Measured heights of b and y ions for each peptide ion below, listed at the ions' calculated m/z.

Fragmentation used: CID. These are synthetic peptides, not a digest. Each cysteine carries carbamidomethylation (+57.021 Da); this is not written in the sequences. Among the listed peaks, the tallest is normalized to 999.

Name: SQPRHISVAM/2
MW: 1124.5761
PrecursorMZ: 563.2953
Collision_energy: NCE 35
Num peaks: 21
216.098 40 b2
221.095 40 y2
313.151 20 b3
320.164 10 y3
329.173 20 y6++
360.201 40 b6++
403.717 110 b7++
407.196 40 y4
453.251 260 b8++
455.750 180 y8++
469.252 30 b4
488.770 999 b9++
520.280 60 y5
606.311 30 b5
657.339 20 y6
719.395 130 b6
806.427 50 b7
813.440 20 y7
905.495 50 b8
910.493 190 y8
976.532 30 b9

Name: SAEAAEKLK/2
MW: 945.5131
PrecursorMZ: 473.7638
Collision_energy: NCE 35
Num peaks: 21
147.113 132 y1
159.076 318 b2
259.171 11 y4++
260.197 198 y2
288.119 209 b3
294.689 22 y5++
330.208 44 y6++
344.169 22 b7++
359.156 143 b4
388.292 351 y3
394.729 505 y7++
400.711 88 b8++
430.193 461 b5
517.334 307 y4
559.236 110 b6
588.372 724 y5
659.409 999 y6
687.331 99 b7
788.451 604 y7
800.415 285 b8
859.488 11 y8

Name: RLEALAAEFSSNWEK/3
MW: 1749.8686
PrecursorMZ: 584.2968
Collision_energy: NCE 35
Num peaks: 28
276.155 60 y2
327.700 80 b6++
363.219 220 b7++
375.674 20 y6++
399.235 10 b3
427.740 300 b8++
449.209 300 y7++
462.235 90 y3
470.272 50 b4
501.274 360 b9++
513.730 80 y8++
544.790 579 b10++
549.249 130 y9++
576.278 180 y4
583.356 20 b5
645.328 90 b12++
654.393 310 b6
663.310 400 y5
725.430 250 b7
738.367 250 b13++
741.349 10 y13++
750.342 559 y6
802.889 999 b14++
854.473 440 b8
897.410 330 y7
1001.541 30 b9
1026.453 60 y8
1097.490 10 y9

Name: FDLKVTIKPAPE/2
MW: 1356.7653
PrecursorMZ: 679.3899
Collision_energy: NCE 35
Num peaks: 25
245.113 300 y2
263.103 140 b2
316.150 30 y3
376.187 90 b3
413.203 140 y4
427.753 30 y8++
491.800 150 y9++
504.282 120 b4
521.818 20 b9++
541.298 270 y5
548.342 999 y10++
557.337 40 b10++
603.350 280 b5
605.856 350 y11++
654.382 130 y6
704.398 70 b6
755.430 629 y7
817.482 280 b7
854.498 709 y8
945.577 130 b8
982.593 160 y9
1042.630 10 b9
1095.677 260 y10
1113.667 310 b10
1210.704 40 y11

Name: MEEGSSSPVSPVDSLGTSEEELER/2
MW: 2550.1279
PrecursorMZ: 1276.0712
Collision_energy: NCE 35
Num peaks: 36
417.246 20 y3
546.288 40 y4
621.218 10 b6
675.331 40 y5
682.812 10 y12++
708.250 40 b7
804.373 50 y6
824.389 10 y15++
891.405 180 y7
904.372 110 b9
922.450 80 y17++
965.966 30 y18++
991.404 90 b10
992.453 110 y8
1009.482 20 y19++
1049.475 490 y9
1052.998 20 y20++
1081.508 90 y21++
1146.030 70 y22++
1162.559 120 y10
1187.525 80 b12
1249.591 310 y11
1302.552 70 b13
1364.618 270 y12
1389.584 30 b14
1463.686 30 y13
1502.668 110 b15
1559.689 30 b16
1560.739 939 y14
1647.771 999 y15
1660.737 70 b17
1746.839 30 y16
1747.769 20 b18
1843.892 739 y17
1876.812 20 b19
1930.924 130 y18

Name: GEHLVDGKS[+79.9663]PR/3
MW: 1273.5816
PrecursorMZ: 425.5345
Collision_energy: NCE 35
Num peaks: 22
175.119 30 y1
187.071 20 b2
272.172 699 y2
284.136 10 y4++
312.647 999 y5++
324.130 50 b3
326.158 10 b6++
370.160 30 y6++
418.717 190 b8++
419.695 140 y7++
437.214 50 b4
439.170 40 y3
476.237 60 y8++
502.216 310 b9++
536.283 90 b5
544.766 150 y9++
550.742 10 b10++
567.265 10 y4
624.286 10 y5
651.310 450 b6
708.331 20 b7
739.313 20 y6

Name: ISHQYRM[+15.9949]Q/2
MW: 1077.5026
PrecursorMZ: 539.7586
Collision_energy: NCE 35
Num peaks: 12
294.112 20 y2
338.182 80 b3
439.701 999 y6++
450.213 80 y3
466.241 170 b4
483.217 260 y7++
613.276 210 y4
629.304 40 b5
741.335 220 y5
785.405 30 b6
878.394 30 y6
932.441 30 b7

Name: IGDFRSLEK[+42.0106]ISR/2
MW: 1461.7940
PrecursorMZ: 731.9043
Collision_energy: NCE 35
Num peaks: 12
515.804 10 y8++
545.341 80 y4
589.309 999 b5
646.852 30 y10++
674.383 20 y5
675.362 10 y11++
787.467 20 y6
874.499 80 y7
918.468 70 b8
1088.573 20 b9
1201.658 20 b10
1288.690 20 b11

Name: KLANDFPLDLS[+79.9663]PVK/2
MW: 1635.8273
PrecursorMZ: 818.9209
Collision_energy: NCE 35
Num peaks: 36
246.181 50 y2
313.223 120 b3
343.234 360 y3
426.217 120 y7++
427.266 110 b4
450.253 10 b8++
474.744 140 y8++
507.766 100 b9++
510.232 410 y4
542.293 539 b5
548.278 180 y9++
564.308 90 b10++
605.791 80 y10++
623.316 649 y5
647.808 170 b11++
662.813 60 y11++
689.362 799 b6
696.334 180 b12++
698.331 260 y12++
738.343 360 y6
745.868 430 b13++
754.873 749 y13++
786.414 859 b7
851.427 410 y7
899.499 879 b8
948.480 709 y8
1014.525 999 b9
1095.549 619 y9
1127.609 200 b10
1210.576 70 y10
1294.608 370 b11
1324.618 170 y11
1391.661 140 b12
1395.656 220 y12
1490.729 270 b13
1508.740 60 y13